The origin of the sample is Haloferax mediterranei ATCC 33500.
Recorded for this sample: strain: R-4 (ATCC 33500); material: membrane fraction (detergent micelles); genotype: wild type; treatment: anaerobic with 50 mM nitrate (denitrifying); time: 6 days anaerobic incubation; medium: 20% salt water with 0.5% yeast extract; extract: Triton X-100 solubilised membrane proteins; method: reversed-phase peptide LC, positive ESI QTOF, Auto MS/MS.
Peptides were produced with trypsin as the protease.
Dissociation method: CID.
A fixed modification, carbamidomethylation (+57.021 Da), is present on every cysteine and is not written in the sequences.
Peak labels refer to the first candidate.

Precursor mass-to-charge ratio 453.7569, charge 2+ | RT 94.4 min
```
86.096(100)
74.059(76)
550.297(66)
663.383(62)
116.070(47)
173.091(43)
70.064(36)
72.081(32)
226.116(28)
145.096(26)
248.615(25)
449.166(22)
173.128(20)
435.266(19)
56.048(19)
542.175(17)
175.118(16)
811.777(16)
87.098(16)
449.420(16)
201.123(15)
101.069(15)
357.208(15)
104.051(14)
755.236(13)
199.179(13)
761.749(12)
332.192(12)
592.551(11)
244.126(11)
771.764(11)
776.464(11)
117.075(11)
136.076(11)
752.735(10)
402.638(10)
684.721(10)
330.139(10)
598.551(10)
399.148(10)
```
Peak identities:
mz,ion
175.118,y1 +R
435.266,y3 +FI
550.297,y4 +D
663.383,y5 +I
332.192,y5^2
776.464,y6 +L
244.126,b2 +(+43.01)-SL
357.208,b3 +I
226.116,b2-H2O
86.096,immonium L/I
87.098,immonium L/I+i
Proposed sequence: (+43.01)-SLIDFIR 90%
Mods: carbamylation on the N-terminus | Molecular formula: C41H67N11O12 | Monoisotopic mass: 905.4971 Da | Matched intensity: 38% | Bonds covered: 5 of 6 | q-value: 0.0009 | Protein: Uncharacterized protein (HFX_1951, I3R5Y7) | Organism: Haloferax mediterranei | Measured neutral mass: 905.499 Da